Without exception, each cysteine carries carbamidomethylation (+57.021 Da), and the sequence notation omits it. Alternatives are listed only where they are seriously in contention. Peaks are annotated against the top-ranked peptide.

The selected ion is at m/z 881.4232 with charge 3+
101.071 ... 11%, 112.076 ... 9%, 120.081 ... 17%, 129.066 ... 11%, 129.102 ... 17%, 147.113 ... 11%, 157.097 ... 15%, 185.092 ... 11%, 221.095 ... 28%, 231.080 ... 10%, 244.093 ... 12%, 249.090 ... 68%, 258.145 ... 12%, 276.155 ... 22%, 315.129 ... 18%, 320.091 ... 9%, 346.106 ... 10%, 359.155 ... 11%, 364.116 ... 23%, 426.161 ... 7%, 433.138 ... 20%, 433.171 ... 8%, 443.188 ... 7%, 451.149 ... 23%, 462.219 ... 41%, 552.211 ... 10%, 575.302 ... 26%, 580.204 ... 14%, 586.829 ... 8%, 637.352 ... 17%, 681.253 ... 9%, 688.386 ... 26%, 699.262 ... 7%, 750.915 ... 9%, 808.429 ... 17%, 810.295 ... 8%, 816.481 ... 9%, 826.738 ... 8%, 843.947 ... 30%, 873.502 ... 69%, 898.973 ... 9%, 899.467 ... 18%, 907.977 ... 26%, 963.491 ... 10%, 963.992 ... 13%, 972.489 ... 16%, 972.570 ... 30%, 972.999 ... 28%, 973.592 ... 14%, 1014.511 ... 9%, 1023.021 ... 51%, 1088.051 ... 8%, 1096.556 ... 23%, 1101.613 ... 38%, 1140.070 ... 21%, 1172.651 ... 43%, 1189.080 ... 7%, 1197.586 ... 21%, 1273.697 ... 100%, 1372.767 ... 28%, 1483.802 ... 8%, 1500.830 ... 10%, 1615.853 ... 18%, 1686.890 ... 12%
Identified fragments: 147.113: y1 +K, 276.155: y2 +E, 462.219: y4 +GE, 575.302: y5 +L, 688.386: y6 +L, 816.481: y7 +K, 873.502: y8 +G, 972.570: y9 +V, 1101.613: y10 +E, 1172.651: y11 +A, 586.829: y11^2+, 1273.697: y12 +T, 637.352: y12^2+, 1372.767: y13 +V, 1500.830: y14 +Q, 750.915: y14^2+, 1615.853: y15 +D, 808.429: y15^2+, 1686.890: y16 +A, 843.947: y16^2+, 907.977: y17^2+ +Q, 972.489: y18^2+ +E, 1023.021: y19^2+ +T, 1096.556: y20^2+ +F, 1140.070: y21^2+ +S, 1197.586: y22^2+ +D, 249.090: b2 +M(ox)T, 364.116: b3 +D, 451.149: b4 +S, 699.262: b6 +FT, 129.102: y1-H2O, 258.145: y2-H2O, 1483.802: y14-NH3, 898.973: y17-H2O^2+, 899.467: y17-NH3^2+, 963.491: y18-H2O^2+, 963.992: y18-NH3^2+, 1014.511: y19-NH3^2+, 1088.051: y20-NH3^2+, 1189.080: y22-NH3^2+, 185.092: b2-CH4SO, 231.080: b2-H2O, 346.106: b3-H2O, 433.138: b4-H2O, 580.204: b5-H2O, 681.253: b6-H2O, 810.295: b7-H2O, 221.095: a2, 157.097: int. VG, 244.093: int. DQ, 315.129: int. QAD, 359.155: int. TEQ, 443.188: int. QADQ, 101.071: imm(Q), 120.081: imm(F), 972.999: y18^2+ M+1
Best hit: M(ox)TDSFTEQADQVTAEVGKLLGEEK 99%
Molecular formula: C111H180N28O44S | Calculated mass: 2641.2429 Da | Error: +1.8 ppm | Cleavages seen: 21 of 23 | Taxon: Homo sapiens

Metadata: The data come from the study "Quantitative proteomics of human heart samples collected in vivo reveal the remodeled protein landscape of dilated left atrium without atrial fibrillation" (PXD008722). Species sampled: Homo sapiens. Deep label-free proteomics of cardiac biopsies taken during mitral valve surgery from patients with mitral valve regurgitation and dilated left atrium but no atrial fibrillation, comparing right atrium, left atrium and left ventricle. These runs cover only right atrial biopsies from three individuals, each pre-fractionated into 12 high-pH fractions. Peptides were produced with trypsin as the protease. Spectra were recorded on Q Exactive using HCD fragmentation.